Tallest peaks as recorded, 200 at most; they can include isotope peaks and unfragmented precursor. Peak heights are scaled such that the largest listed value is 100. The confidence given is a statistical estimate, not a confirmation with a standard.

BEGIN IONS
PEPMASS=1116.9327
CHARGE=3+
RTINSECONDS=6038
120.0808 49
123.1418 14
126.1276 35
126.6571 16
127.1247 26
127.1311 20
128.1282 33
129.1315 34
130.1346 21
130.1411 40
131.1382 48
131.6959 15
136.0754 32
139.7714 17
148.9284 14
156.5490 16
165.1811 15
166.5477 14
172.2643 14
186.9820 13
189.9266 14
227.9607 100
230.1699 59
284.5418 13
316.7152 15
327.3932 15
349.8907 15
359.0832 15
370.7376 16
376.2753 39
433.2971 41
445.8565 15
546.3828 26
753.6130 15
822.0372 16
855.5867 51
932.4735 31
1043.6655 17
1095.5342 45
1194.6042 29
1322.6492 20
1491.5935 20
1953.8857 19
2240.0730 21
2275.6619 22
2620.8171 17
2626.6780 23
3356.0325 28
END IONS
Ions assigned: 376.2753 -> y1 | 433.2971 -> y2 | 546.3828 -> y3 | 855.5867 -> y6 | 1043.6655 -> y8 | 932.4735 -> b6 | 1095.5342 -> b7 | 1194.6042 -> b8 | 1322.6492 -> b9 | 120.0808 -> Imm-F | 136.0754 -> Imm-Y | 230.1699 -> intact tag | 126.1276 -> reporter | 127.1247 -> reporter | 127.1311 -> reporter | 128.1282 -> reporter | 129.1315 -> reporter | 130.1346 -> reporter | 130.1411 -> reporter | 131.1382 -> reporter
Candidate: (tmt)-NVIEC(cam)SYVQSTVTEATFFSTPLVLGK(tmt)
Conf.: fairly high, 90%
Alternative assignments: n/a
PTMs: a TMT 6/10/11-plex tag on the N-terminus, carbamidomethylation on C5 and a TMT 6/10/11-plex tag on K26; Chemical formula: C146[13C]8H244N32[15N]2O46S; Calculated mass: 3347.7729 Da; Precursor error: +1.0 ppm; Share of listed intensity explained: 56%; Cleavages seen: 9 of 25; Taxon: Drosophila melanogaster; Order not fixed by the main ion series: N1-S6, S10-F18, S19-T20, P21-V23

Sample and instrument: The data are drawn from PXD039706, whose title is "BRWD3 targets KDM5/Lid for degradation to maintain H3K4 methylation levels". The analysed material came from Drosophila melanogaster. For digestion, trypsin was used. Acquisition details: instrument Orbitrap Fusion, fragmentation HCD.